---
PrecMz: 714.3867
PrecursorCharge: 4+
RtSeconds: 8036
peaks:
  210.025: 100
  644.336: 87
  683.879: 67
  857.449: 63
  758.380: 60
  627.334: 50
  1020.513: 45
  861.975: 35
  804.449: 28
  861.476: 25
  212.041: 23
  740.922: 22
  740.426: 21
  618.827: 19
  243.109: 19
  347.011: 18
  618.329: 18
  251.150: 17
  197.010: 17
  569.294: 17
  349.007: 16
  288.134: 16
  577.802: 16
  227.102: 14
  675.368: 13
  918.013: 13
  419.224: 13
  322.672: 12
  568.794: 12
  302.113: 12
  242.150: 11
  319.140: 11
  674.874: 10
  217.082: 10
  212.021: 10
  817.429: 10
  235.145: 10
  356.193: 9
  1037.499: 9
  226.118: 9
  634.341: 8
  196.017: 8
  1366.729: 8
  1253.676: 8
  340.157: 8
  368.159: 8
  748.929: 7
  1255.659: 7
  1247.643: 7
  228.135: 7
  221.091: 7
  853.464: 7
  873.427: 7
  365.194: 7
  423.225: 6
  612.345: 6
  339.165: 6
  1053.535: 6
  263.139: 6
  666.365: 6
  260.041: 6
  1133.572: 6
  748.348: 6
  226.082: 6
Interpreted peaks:
internal PQ: 226.118
internal NL: 228.135
internal YV-CO: 235.145
internal LQ: 242.150
internal QN: 243.109
b2: 251.150
internal YV: 263.139
y6++: 322.672
internal LQN: 356.193
b3: 365.194
y4: 419.224
b10-H2O++: 568.794
b10-NH3++: 569.294
b10++: 577.802
b16+++: 612.345
b11-H2O++: 618.329
b11-NH3++: 618.827
b11++: 627.334
y6: 644.336
b12-H2O++: 674.874
b12-NH3++: 675.368
b12++: 683.879
b13++: 740.426
b13++ isotope: 740.922
y7: 758.380
b14++: 804.449
y8: 857.449
b15++: 861.476
b15++ isotope: 861.975
b16++: 918.013
y9: 1020.513
b9: 1053.535
y11: 1247.643
b11: 1253.676
Match: IHNKPTFSQTVLLQNLYVNPQNSAK
Probability correct: 99%
Intensity explained: 67%
Organism: Drosophila melanogaster
Measured neutral mass: 2853.518 Da

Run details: Species: Drosophila melanogaster. Sample details: material: whole adult flies; extract: anti-GFP immunoprecipitate. The enzyme used for digestion was trypsin. Measured on Q Exactive.